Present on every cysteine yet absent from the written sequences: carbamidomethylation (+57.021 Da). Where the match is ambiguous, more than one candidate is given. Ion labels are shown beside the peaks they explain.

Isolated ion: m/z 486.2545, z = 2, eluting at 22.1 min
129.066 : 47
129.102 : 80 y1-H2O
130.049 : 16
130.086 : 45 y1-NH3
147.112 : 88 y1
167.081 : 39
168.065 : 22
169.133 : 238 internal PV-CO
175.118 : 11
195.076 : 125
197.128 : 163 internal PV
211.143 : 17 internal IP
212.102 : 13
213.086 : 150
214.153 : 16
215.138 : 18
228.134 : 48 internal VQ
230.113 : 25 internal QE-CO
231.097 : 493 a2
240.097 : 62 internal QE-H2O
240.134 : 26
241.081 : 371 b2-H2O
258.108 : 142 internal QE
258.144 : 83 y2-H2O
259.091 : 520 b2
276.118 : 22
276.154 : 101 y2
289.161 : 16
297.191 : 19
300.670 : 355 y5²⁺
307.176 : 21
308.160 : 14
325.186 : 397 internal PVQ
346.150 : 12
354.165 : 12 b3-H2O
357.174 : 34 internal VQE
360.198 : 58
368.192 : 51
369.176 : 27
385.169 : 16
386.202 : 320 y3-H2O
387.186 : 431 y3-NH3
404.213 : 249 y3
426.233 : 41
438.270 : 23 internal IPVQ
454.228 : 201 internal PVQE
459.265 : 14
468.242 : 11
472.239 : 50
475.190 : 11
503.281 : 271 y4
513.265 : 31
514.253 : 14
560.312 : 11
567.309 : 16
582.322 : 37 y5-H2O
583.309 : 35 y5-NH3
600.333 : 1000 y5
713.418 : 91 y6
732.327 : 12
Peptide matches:
1) EEIPVQEK, firm
Matched intensity: 86%
Residues the ladder does not order: none

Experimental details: Conditions of this sample: run type: standard. Peptides were fragmented with HCD. These are synthetic peptides, not a digest.